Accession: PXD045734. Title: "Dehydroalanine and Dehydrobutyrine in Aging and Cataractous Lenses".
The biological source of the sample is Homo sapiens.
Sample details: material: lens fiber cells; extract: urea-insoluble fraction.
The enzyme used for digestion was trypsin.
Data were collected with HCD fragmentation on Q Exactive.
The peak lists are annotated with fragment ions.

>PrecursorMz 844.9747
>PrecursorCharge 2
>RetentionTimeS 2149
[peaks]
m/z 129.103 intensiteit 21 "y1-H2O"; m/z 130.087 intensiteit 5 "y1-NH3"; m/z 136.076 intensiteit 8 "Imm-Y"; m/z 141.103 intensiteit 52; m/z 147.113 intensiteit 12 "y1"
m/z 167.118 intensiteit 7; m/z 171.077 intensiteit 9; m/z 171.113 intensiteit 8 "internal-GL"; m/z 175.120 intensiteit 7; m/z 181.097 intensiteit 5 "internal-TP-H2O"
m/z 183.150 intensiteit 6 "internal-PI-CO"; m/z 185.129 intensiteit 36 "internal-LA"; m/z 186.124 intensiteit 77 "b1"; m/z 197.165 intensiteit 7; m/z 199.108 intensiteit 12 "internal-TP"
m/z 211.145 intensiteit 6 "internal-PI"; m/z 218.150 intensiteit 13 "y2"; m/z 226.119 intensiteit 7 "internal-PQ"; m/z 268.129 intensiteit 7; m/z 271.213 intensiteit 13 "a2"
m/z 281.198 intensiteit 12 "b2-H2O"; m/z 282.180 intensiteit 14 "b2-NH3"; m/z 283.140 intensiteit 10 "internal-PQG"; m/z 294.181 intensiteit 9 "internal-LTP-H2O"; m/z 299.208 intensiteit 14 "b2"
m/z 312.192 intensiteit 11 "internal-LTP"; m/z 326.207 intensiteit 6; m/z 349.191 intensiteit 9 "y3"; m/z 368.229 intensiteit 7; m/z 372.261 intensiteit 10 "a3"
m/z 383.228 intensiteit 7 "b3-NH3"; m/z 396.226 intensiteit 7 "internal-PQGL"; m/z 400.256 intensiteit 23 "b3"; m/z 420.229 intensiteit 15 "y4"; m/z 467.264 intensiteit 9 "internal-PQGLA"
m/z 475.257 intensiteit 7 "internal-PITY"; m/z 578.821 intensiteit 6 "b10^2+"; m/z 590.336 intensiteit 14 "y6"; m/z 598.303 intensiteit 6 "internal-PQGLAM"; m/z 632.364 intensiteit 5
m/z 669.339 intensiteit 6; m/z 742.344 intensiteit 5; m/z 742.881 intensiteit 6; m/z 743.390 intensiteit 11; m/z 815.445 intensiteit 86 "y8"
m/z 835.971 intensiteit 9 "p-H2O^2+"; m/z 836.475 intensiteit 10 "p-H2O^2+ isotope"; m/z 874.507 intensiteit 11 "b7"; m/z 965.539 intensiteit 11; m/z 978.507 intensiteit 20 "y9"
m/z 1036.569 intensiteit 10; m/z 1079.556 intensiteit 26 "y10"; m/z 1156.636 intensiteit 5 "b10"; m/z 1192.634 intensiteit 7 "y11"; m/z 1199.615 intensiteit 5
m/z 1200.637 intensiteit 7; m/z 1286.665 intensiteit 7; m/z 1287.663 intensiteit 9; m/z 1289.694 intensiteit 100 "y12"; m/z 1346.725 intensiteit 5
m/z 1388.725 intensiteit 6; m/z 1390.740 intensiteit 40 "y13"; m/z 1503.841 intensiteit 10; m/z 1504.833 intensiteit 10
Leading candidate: [Carbamidomethyl]-KLTPITYPQGLAMAK
Confidence in the match: 0.80
Next best: K[Carbamidomethyl]LTPITYPQGLAMAK 0.10
The fragments leave the site open.
Measured neutral mass: 1687.935 Da